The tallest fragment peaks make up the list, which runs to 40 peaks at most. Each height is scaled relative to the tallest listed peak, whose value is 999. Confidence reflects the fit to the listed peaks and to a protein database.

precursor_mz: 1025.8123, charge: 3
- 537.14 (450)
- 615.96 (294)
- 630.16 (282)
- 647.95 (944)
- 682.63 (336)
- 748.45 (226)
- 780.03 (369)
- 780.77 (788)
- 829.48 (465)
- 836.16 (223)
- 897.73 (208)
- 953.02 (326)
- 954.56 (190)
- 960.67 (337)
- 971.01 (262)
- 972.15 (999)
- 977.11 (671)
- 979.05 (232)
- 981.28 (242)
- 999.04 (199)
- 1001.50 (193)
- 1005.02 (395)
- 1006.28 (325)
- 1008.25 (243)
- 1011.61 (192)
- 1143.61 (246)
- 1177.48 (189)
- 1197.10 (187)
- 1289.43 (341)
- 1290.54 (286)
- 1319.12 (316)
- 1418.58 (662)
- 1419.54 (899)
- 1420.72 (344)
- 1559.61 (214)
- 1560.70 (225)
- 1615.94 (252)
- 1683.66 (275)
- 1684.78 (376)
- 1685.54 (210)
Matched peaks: 537.14 is y5, 971.01 is y9, 1560.70 is y14, 780.77 is y14^2, 829.48 is y15^2, 630.16 is b4, 1289.43 is b11, 1418.58 is b12, 1559.61 is y15-H3PO4, 1683.66 is b15-H3PO4, 1197.10 is y11 or b21-NH3^2, 1290.54 is b11 iso1
Top hit: (tmt)-TSVLGSSEDAIEPVS(ph)PPEGM(ox)TEPGHAR
Assignment confidence: 90%
Mods: a TMT 6/10/11-plex tag on the N-terminus, phosphorylation on S15 and oxidation on M20 | Chemical formula: C123[13C]4H205N33[15N]O50PS | Backbone bonds with an ion: 6 of 26 | From protein: Nuclear receptor corepressor 2 (Ncor2, Q9WU42) | Position in protein: 2167-2193 | Observed mass: 3074.415 Da

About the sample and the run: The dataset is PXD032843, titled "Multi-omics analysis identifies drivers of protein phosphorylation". Species: Mus musculus. Conditions of this sample: strain: Collaborative Cross strains (mixed in multiplex); material: liver; treatment: fasted 6 hours; extract: Fe-NTA phosphopeptide enrichment; multiplexed samples: male and female mice of 58 Collaborative Cross strains plus pooled reference. Proteolytic enzyme: trypsin. Fragmentation method: CID. The fragment scans are low resolution (about ±0.5 m/z).